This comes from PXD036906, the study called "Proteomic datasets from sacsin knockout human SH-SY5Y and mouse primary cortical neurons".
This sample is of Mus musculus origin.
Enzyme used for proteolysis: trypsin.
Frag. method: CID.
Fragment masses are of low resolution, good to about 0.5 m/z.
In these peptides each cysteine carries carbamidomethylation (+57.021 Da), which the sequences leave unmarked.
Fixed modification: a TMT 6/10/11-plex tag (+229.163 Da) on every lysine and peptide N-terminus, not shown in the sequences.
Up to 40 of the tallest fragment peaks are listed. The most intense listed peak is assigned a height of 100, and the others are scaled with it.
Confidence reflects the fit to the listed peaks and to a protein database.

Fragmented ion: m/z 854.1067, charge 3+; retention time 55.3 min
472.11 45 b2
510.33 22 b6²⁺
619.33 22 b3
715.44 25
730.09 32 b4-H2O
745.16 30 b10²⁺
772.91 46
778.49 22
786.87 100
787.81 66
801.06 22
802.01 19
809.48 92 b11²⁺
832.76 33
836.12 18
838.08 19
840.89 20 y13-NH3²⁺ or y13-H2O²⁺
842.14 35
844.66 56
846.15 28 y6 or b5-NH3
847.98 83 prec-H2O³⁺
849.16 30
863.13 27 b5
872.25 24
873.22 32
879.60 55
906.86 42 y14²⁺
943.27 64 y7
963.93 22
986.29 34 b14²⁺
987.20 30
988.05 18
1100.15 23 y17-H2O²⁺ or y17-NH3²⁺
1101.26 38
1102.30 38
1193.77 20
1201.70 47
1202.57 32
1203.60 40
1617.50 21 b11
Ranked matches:
- NQFEDRIPMEQPPCGVGK	high
Formula: C105[13C]8H180N28[15N]2O33S2
Intensity explained: 40%
Bond coverage: 8 of 17
From protein: Transcription elongation factor A protein-like 1 (Tceal1, Q921P9)
Location: 83-100
Precursor neutral mass: 2559.298 Da